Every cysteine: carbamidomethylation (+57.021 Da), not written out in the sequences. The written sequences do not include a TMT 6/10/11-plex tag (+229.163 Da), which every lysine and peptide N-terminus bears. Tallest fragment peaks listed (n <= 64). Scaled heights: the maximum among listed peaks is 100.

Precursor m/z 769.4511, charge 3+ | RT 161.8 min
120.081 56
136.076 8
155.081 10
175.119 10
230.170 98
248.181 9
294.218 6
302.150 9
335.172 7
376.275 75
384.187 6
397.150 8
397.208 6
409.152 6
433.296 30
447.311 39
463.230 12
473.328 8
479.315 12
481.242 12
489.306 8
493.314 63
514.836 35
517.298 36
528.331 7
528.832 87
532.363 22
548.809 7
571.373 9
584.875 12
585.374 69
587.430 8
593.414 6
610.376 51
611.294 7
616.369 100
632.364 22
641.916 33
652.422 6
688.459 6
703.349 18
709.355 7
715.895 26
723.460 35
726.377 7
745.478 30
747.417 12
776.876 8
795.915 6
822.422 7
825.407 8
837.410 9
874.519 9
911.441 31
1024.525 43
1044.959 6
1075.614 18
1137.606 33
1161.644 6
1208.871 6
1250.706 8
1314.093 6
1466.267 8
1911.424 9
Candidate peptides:
- KLGNNALLLNSVMSAFR [confident]
Chemical formula: C97[13C]8H178N26[15N]2O27S | Calculated mass: 2305.3346 Da | Precursor mass error: -1.4 ppm | Share of listed intensity explained: 40% | Backbone bonds with an ion: 8 of 16 | Source protein: VPS35 endosomal protein-sorting factor-like (VPS35L, Q7Z3J2) | Residues: 420-436 | Protein's organism: Homo sapiens | Order not fixed by the main ion series: L2-N5, N10-V12, M13-F16
Annotation: 120.08 = immonium F, 175.12 = y1, 230.17 = whole tag, 294.22 = b1 2+, 463.23 = y4-NH3, 493.31 = b5 2+, 528.83 = b6 2+, 585.37 = b7 2+, 587.43 = b1, 611.29 = y5, 641.92 = b8 2+, 911.44 = y8, 1024.53 = y9, 1137.61 = y10

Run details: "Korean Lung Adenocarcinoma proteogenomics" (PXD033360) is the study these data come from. The sample was prepared from Homo sapiens. Conditions of this sample: material: lung tissue; clinical group: never-smoker lung adenocarcinoma without EGFR or ALK alteration; extract: tryptic peptides, high-pH reversed-phase fraction, global proteome; fraction: 12. Proteolytic enzyme: trypsin. For these measurements the instrument was Q Exactive and fragmentation was done by HCD.